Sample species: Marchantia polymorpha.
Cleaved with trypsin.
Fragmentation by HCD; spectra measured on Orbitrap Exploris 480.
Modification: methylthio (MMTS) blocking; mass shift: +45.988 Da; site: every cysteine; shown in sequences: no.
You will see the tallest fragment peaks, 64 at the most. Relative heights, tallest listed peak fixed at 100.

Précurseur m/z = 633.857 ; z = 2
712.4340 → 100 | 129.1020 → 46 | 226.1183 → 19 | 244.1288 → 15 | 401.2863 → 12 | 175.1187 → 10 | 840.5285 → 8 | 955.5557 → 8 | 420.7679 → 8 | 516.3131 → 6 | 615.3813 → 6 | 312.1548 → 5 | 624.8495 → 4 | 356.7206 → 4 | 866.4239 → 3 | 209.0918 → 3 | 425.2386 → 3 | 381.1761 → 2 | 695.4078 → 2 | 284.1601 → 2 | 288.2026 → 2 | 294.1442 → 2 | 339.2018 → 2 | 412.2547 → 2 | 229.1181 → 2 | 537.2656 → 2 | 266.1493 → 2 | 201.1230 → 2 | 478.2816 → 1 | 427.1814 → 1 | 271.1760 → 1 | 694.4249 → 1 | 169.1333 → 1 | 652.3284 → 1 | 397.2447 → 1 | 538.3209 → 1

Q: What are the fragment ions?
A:
175.1187 y1
201.1230 int SI
229.1181 int ID
244.1288 int DK
271.1760 y2-NH3
284.1601 a3
288.2026 y2
294.1442 b3-H2O
312.1548 b3
356.7206 y6++
401.2863 y3
412.2547 y7-NH3++
420.7679 y7++
425.2386 int PVDI
427.1814 b4
478.2816 y8++
516.3131 y4
537.2656 b5-H2O
538.3209 int PVDIL
615.3813 y5
624.8495 precursor-H2O++
652.3284 b6
694.4249 y6-H2O
695.4078 y6-NH3
712.4340 y6
840.5285 y7
866.4239 b8
955.5557 y8

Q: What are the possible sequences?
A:
1. (-17.03)-QSIDKPVDILR (0.99)

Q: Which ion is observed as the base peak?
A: m/z 712.4340: y6, the last 6 residues (PVDILR), charge 1+.

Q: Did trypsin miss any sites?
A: It has none.

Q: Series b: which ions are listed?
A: b3, b4, b6 and b8.

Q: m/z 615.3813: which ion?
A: The peak at m/z 615.3813 comes from y5, that is, the last 5 residues (VDILR), charge 1+.